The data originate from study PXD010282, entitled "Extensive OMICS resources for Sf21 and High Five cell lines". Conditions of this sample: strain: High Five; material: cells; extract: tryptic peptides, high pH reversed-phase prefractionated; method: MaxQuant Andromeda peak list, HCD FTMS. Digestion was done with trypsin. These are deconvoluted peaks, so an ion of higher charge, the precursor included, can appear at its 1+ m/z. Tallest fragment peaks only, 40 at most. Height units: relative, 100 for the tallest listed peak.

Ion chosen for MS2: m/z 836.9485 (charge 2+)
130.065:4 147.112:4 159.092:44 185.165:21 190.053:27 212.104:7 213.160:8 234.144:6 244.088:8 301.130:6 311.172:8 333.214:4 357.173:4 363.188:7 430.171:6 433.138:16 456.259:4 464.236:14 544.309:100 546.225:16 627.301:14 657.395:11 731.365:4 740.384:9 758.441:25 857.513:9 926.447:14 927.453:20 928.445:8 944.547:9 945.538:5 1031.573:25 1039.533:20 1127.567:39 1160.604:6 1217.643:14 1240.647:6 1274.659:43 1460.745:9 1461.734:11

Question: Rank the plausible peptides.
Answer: VIWGGESSVTLPNVSK, probability 99%

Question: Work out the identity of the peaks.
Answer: y1 147.112, immonium W 159.092, a2 185.165, int PN 212.104, b2 213.160, y2 234.144, int WGG 301.130, int PNV 311.172, y3 333.214, int WGGE 430.171, b4 456.259, y5 544.309, y6 657.395, y7 758.441, y8 857.513, y9 944.547, y10 1031.573, y11 1160.604, y12 1217.643, y13 1274.659, y14 1460.745

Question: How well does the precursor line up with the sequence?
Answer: The mass error is -0.4 ppm, as the calculated m/z is 836.9489.

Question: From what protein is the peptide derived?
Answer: Bifunctional glutamate/proline--tRNA ligase (LOC113498448, A0A7E5W0U1, Trichoplusia ni), residues 30 to 45.